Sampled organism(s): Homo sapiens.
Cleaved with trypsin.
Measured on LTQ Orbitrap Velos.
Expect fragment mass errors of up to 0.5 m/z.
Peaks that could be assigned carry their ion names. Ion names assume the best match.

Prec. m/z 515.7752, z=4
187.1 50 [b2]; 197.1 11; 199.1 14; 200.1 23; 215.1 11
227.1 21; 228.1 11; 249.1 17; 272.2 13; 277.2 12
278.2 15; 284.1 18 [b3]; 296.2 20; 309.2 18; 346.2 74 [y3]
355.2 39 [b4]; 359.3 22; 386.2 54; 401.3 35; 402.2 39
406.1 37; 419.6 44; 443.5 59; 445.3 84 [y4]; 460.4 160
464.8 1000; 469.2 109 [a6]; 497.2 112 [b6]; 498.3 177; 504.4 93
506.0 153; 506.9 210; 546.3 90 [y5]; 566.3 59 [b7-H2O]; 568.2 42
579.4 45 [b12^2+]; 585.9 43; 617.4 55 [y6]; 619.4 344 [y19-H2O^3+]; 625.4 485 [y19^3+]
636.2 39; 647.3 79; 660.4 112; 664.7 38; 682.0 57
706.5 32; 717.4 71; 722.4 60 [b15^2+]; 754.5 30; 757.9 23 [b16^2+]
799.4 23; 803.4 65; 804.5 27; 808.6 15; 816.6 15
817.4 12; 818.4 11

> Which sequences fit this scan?
ADPAAASHPLLLNGDATVAQK [almost certain, 99%]

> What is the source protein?
Interferon-induced GTP-binding protein Mx1 (MX1, P20591), residues 11 to 31.